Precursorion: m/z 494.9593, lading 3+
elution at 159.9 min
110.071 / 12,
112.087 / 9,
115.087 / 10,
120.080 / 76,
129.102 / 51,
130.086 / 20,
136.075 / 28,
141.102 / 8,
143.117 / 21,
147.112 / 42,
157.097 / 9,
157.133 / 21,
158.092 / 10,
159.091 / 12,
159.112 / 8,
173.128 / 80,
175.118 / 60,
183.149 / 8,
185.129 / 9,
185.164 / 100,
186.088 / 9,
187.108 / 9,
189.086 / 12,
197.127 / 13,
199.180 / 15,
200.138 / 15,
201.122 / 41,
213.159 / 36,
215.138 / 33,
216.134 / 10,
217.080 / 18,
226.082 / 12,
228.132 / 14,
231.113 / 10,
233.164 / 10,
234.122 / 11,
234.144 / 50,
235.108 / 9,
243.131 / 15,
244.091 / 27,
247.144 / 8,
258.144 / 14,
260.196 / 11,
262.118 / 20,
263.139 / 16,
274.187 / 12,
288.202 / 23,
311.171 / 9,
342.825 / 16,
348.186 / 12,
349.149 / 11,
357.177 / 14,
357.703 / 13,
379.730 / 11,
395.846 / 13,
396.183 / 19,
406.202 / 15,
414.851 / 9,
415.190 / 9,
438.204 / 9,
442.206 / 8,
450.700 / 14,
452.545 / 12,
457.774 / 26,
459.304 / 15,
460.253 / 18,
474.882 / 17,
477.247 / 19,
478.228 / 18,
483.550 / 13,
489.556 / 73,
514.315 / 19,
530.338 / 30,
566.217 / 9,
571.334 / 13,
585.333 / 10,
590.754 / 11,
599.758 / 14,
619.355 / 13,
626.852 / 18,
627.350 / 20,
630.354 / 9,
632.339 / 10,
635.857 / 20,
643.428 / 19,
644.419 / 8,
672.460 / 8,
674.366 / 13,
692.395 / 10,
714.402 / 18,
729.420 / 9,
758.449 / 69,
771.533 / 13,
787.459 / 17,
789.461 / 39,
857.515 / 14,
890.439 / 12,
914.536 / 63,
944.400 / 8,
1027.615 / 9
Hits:
1. VLENLGVDLAK[Carbamidomethyl]VR [90%]
Chemical formula: C65H115N19O20; Theoretical neutral mass: 1481.8566 Da; Explained intensity: 30%; Bond coverage: 12 of 12; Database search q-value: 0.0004; Residues the ladder does not order: none
Explained peaks: 112.087 immonium R-NH3, 158.092 y1-NH3, 175.118 y1, 185.164 a2, 213.159 b2, 274.187 y2, 357.177 internal LEN, 379.730 y6(2+), 457.774 y8(2+), 459.304 y3, 514.315 y9(2+), 530.338 y4, 571.334 y10(2+), 626.852 y11-H2O(2+), 627.350 y11-NH3(2+), 635.857 y11(2+), 643.428 y5, 692.395 y12(2+), 758.449 y6, 857.515 y7, 914.536 y8, 1027.615 y9

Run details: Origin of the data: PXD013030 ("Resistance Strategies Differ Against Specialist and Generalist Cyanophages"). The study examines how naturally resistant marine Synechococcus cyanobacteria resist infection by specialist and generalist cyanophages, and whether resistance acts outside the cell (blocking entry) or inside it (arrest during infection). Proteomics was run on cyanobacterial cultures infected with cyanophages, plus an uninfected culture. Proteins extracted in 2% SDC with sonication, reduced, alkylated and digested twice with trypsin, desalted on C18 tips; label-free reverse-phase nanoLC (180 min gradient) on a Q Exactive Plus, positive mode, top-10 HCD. Sample details: organism: Synechococcus; treatment: cyanophage infection. The protein sample was treated with trypsin for digestion. Fragmentation was carried out by HCD.